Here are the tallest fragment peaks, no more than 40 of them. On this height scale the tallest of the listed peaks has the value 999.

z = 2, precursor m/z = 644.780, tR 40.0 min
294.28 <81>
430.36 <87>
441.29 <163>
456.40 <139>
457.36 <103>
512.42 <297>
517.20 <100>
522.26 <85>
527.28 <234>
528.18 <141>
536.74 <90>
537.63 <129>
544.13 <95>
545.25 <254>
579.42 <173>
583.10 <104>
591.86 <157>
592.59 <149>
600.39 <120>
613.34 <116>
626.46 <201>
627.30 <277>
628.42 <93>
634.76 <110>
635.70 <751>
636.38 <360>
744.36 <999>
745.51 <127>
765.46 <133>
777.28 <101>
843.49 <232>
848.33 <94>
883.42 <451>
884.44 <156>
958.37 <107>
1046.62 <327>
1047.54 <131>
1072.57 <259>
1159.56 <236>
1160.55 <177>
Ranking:
#1 SENDVTMAM(ox)FK	secure, 99%
PTMs: oxidation on M9
Chemical formula: C53H85N13O20S2
Calculated monoisotopic mass: 1287.5475 Da
Cleavages seen: 7 of 10
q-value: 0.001
Precursor neutral mass: 1287.545 Da
Peak identities:
  744.36 y(6)
  635.70 prec-18(2+)
  512.42 y(4)
  1072.57 y(9)
  545.25 b(5)
  527.28 b(5)-18
  843.49 y(7)
  441.29 y(3)
  745.51 y(6) iso1
  958.37 y(8)
  777.28 b(7)
  848.33 b(8)
  536.74 y(9)(2+)
  294.28 y(2)

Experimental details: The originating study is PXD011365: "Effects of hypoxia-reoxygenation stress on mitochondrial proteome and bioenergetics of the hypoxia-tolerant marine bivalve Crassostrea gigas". The analysed material came from Magallana gigas. Sample details: material: gill mitochondria. Digestion: trypsin. The method of fragmentation was CID. Low-resolution MS/MS; allow 0.5 m/z on fragment masses.